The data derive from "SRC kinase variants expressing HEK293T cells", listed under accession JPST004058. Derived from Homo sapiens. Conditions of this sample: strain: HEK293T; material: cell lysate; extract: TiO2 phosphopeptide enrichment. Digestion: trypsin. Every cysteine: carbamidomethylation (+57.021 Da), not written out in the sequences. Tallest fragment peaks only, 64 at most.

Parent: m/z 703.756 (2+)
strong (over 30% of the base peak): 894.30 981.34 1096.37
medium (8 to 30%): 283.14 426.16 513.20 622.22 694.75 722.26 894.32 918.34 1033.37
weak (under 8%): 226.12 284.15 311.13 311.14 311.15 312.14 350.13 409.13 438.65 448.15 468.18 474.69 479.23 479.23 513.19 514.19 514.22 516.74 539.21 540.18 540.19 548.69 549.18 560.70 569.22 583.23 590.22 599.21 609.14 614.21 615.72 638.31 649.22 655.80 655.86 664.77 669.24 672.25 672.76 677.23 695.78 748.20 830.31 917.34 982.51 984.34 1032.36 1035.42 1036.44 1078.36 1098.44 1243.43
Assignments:
| m/z | ion |
|---|---|
| 1096.37 | y(9)+ |
| 981.34 | y(8)+ |
| 894.30 | y(7)+ |
| 283.14 | a(2)+ |
| 694.75 | p-H2O++ |
| 622.22 | y(10)++ |
| 722.26 | y(5)+ |
| 426.16 | b(3)+ |
| 513.20 | b(4)+ |
| 1243.43 | y(10)+ |
| 1032.36 | y(9)-CH4SO+ |
| 1078.36 | y(9)-H2O+ |
| 479.23 | y(4)+ |
| 548.69 | y(9)++ |
| 540.18 | y(9)-NH3++ |
| 311.14 | b(2)+ |
| 917.34 | y(8)-CH4SO+ |
| 438.65 | y(7)-H2O++ |
| 590.22 | y(10)-CH4SO++ |
Assignment: YFDSGDY[Phospho]NM[Oxidation]AK
How sure: near certain, 99%
Modifications: phosphorylation on Y7 and oxidation on M9
Formula: C58H80N13O24PS
Intensity explained: 62%
Backbone bonds with an ion: 6 of 10
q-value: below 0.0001
Precursor neutral mass: 1405.497 Da
Residues whose order the peaks leave open: G5-D6, N8-K11